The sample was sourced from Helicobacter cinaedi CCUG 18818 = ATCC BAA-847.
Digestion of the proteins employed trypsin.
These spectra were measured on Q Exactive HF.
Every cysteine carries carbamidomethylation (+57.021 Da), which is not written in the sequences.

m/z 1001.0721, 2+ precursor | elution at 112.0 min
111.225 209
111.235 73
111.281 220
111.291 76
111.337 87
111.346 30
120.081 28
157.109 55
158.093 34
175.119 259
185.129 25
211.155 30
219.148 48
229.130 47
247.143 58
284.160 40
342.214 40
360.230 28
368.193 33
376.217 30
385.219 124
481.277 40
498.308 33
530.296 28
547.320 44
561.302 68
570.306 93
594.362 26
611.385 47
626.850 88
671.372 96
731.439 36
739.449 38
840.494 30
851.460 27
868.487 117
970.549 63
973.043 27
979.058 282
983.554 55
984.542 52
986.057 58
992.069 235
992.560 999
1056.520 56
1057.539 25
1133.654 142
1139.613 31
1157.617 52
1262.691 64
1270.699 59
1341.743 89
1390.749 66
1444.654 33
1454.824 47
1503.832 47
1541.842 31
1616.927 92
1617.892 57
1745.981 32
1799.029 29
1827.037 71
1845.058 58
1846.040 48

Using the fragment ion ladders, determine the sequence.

Taking the precursor at m/z 1001.0721 with its charge of 2+, we get a neutral mass of 2000.130 Da.

For the y series, read from the C-terminus and start from water plus a proton (19.018):
y1 175.119: +156.101 = R
y 547.320: +372.201 = a gap, left open
y 731.439: +184.119 = a gap that fits A + L/I (order open)
y 1133.654: +402.215 = a gap, left open
y 1262.691: +129.037 = E
y 1390.749: +128.058 = Q
y 1503.832: +113.083 = L/I
y 1616.927: +113.095 = L/I
y 1745.981: +129.054 = E
y 1845.058: +99.077 = V
MH+ minus the last y ion: 156.08 = R

b ions in order from the N-terminus, measured from a proton (1.007):
b 385.219: +384.212 = a gap, left open
b 498.308: +113.089 = L/I
b 611.385: +113.077 = L/I
b 739.449: +128.064 = Q
b 868.487: +129.038 = E
b 1157.617: +289.130 = a gap, left open
b 1270.699: +113.082 = L/I
b 1341.743: +71.044 = A
b 1454.824: +113.081 = L/I
b 1541.842: +87.018 = S

Given the precursor mass, the b ion at 1541.842 and the y ion at 175.119 break bonds that are 285.18 apart: a gap, left open

What the steps support is RVELLQE<289.130>LALS<285.18>R; they leave the rest open. Each L may be isoleucine.

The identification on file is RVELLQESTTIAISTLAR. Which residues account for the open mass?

- STT: calculated 289.127, observed 289.130
- TLA: calculated 285.169, observed 285.18
Calculated mass 2000.127 Da; observed 2000.130 Da.

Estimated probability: 99%
Ions assigned: 175.119 = y1+; 547.320 = y5+; 731.439 = y7+; 1133.654 = y11+; 1262.691 = y12+; 1390.749 = y13+; 1503.832 = y14+; 1616.927 = y15+; 1745.981 = y16+; 1845.058 = y17+; 385.219 = b3+; 498.308 = b4+; 611.385 = b5+; 739.449 = b6+; 868.487 = b7+; 1157.617 = b10+; 1270.699 = b11+; 1341.743 = b12+; 671.372 = b12++; 1454.824 = b13+; 1541.842 = b14+; 1827.037 = b17+; 157.109 = y1-H2O+; 158.093 = y1-NH3+; 229.130 = y2-NH3+; 342.214 = y3-NH3+; 530.296 = y5-NH3+; 368.193 = b3-NH3+; 481.277 = b4-NH3+; 594.362 = b5-NH3+; 851.460 = b7-NH3+; 1139.613 = b10-H2O+; 570.306 = b10-H2O++; 626.850 = b11-H2O++; 840.494 = a7+; 1799.029 = a17+; 992.069 = parent-H2O++; 992.560 = parent-NH3++; 185.129 = internal-IA